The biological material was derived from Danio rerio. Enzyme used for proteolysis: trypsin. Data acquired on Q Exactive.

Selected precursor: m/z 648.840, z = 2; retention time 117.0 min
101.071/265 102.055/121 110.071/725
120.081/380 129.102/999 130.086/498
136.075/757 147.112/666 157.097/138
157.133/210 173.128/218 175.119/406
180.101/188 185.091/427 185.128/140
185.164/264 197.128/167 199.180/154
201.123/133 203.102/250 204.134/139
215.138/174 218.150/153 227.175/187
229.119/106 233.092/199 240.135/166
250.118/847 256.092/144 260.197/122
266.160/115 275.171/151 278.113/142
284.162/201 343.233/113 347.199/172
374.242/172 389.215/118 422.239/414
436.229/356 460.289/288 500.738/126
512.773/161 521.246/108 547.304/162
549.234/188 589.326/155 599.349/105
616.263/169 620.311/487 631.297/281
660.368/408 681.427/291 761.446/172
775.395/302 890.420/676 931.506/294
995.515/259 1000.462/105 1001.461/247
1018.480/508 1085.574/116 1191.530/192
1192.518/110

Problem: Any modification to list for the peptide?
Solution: Yes. The peptide carries the following: oxidation on M5.

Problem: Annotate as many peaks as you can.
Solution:
147.11  y1
218.15  y2
347.20  y3
547.30  y5
761.45  y7
995.52  y9
203.10  b2
129.10  y1-18
130.09  y1-17
201.12  y2-17
931.51  y9-64
185.09  b2-18
284.16  b3-18
102.06  imm(E)

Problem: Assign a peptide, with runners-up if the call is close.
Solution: TTVSM[Oxidation]TLTVEAK (very strong)

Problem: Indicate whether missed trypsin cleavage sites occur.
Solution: None were missed.